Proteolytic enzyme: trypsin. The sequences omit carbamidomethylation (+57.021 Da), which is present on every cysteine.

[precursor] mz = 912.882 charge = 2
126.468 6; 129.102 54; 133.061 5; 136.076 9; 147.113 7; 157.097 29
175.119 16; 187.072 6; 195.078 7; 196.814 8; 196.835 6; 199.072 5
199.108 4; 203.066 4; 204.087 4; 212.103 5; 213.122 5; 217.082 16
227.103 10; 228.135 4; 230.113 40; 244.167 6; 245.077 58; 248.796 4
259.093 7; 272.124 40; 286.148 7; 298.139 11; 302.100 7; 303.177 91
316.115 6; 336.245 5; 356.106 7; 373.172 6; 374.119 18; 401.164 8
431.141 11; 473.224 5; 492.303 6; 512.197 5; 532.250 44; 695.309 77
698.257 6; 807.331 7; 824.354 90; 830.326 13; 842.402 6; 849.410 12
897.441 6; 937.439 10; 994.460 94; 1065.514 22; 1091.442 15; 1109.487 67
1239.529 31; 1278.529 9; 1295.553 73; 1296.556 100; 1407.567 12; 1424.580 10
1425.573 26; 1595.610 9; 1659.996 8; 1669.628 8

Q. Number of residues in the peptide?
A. It has 16 residues.

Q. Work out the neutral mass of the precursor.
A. Multiplying (m/z − 1.00728) by 2 gives a neutral mass of 1823.749 Da.

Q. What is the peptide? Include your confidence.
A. GVDEEGEDGLEYNDQR
Assignment confidence: 0.99
Close rivals: none

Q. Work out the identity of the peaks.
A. 129.102 is a2, 136.076 is imm Y, 157.097 is b2, 175.119 is y1, 187.072 is internal EG, 217.082 is internal DE-CO, 245.077 is internal DE, 259.093 is internal EE, 272.124 is b3, 286.148 is y2-NH3, 302.100 is internal GED, 303.177 is y2, 316.115 is internal EEG, 373.172 is a4, 374.119 is internal DEE, 401.164 is b4, 431.141 is internal DEEG, 512.197 is b5-H2O, 532.250 is y4, 695.309 is y5, 698.257 is b7-H2O, 807.331 is y6-NH3, 824.354 is y6, 937.439 is y7, 994.460 is y8, 1109.487 is y9, 1278.529 is y11-NH3, 1295.553 is y11, 1296.556 is y11 M+1, 1407.567 is b13

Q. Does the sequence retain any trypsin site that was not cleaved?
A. Missed sites: 0.

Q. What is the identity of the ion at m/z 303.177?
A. The annotation at m/z 303.177 is y2, which stands for the last 2 residues (QR), charge 1+.

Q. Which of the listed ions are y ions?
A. y1, y2, y4, y5, y6, y7, y8, y9 and y11.